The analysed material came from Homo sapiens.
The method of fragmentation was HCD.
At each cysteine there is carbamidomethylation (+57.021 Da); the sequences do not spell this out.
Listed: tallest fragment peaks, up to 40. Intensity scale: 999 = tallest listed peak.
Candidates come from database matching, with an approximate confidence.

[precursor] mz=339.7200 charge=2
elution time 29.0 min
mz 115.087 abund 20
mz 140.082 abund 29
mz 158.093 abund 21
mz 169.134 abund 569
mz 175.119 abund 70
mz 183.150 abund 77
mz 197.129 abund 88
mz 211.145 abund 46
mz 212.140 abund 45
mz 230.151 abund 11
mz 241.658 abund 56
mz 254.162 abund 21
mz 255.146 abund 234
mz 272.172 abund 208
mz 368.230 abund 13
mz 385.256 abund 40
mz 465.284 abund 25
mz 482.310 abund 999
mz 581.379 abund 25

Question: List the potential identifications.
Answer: PVPLPR - 0.99

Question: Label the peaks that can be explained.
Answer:
y1-17	158.093
a2	169.134
y1	175.119
int. PL-28	183.150
b2	197.129
int. PL	211.145
y4^2	241.658
y2-18	254.162
y2-17	255.146
y2	272.172
y3-17	368.230
y3	385.256
y4-17	465.284
y4	482.310
y5	581.379